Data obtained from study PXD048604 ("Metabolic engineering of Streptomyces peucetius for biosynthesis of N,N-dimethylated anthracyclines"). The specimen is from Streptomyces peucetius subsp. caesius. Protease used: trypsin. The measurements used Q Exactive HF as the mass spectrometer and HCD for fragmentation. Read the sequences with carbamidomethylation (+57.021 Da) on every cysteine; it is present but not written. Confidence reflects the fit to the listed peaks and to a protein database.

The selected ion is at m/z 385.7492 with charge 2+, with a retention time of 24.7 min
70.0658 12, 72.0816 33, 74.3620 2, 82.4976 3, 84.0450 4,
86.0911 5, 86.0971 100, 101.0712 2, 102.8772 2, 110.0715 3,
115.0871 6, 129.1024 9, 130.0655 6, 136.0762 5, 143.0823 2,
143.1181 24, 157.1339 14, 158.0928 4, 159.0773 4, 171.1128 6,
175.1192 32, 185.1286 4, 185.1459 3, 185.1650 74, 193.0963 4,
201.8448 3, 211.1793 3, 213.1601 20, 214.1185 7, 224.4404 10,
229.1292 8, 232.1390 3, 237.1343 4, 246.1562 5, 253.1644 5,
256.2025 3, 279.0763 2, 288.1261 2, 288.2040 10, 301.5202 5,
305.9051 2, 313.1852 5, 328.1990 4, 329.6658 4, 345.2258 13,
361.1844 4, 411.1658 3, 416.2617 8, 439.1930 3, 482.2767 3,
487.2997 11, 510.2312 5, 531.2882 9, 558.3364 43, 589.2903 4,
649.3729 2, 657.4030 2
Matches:
1. LVAAAVAR 99%
Chemical formula: C34H63N11O9; Calculated mass: 769.4810 Da; Mass error: +3.7 ppm; Matched intensity: 71%; Bonds covered: 7 of 7; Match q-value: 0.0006; Protein: ATP-binding protein (OGH68_20165, A0ABY6I979); Residues: 20-27; Stretches of unproven order: none
Annotated peaks:
70.0658 12 ?, 72.0816 33 V immonium, 74.3620 2 ?, 82.4976 3 ?, 84.0450 4 ?,
86.0911 5 ?, 86.0971 100 L/I immonium, 101.0712 2 ?, 102.8772 2 ?, 110.0715 3 ?,
115.0871 6 internal-AA-CO, 129.1024 9 ?, 130.0655 6 ?, 136.0762 5 ?, 143.0823 2 internal-AA,
143.1181 24 internal-VA-CO, 157.1339 14 ?, 158.0928 4 y1-NH3+, 159.0773 4 ?, 171.1128 6 internal-VA,
175.1192 32 y1+, 185.1286 4 ?, 185.1459 3 ?, 185.1650 74 a2+, 193.0963 4 ?,
201.8448 3 ?, 211.1793 3 ?, 213.1601 20 b2+, 214.1185 7 internal-AAA, 224.4404 10 ?,
229.1292 8 y2-NH3+, 232.1390 3 ?, 237.1343 4 ?, 246.1562 5 y2+, 253.1644 5 ?,
256.2025 3 a3+, 279.0763 2 ?, 288.1261 2 ?, 288.2040 10 ?, 301.5202 5 ?,
305.9051 2 ?, 313.1852 5 internal-VAAA, 328.1990 4 y3-NH3+, 329.6658 4 ?, 345.2258 13 y3+,
361.1844 4 ?, 411.1658 3 ?, 416.2617 8 y4+, 439.1930 3 ?, 482.2767 3 ?,
487.2997 11 y5+, 510.2312 5 ?, 531.2882 9 ?, 558.3364 43 y6+, 589.2903 4 ?,
649.3729 2 ?, 657.4030 2 y7+